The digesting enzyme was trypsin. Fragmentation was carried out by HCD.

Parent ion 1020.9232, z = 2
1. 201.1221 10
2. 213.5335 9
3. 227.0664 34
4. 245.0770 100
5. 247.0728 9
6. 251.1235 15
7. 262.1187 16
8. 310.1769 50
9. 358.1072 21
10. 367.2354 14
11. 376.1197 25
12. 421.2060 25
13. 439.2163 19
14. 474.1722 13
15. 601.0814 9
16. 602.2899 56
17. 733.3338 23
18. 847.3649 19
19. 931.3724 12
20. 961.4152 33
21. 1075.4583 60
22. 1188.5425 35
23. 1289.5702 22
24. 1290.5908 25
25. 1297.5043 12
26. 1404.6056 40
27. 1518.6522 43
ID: EDMFNDTLNNNMYEYK (confidence 0.99)
Monoisotopic mass: 2039.8241 Da; Precursor mass error: +3.8 ppm; Matched intensity: 83%; Order not shown by the fragments: E1-D2, Y15-K16
Matched peaks: {"y2+": 310.1769, "y3+": 439.2163, "y4+": 602.2899, "y5+": 733.3338, "y6+": 847.3649, "y7+": 961.4152, "y8+": 1075.4583, "y9+": 1188.5425, "y10+": 1289.5702, "y11+": 1404.6056, "y12+": 1518.6522, "b2+": 245.0770, "b3+": 376.1197, "y3-H2O+": 421.2060, "b2-H2O+": 227.0664, "b3-H2O+": 358.1072, "int. FN": 262.1187}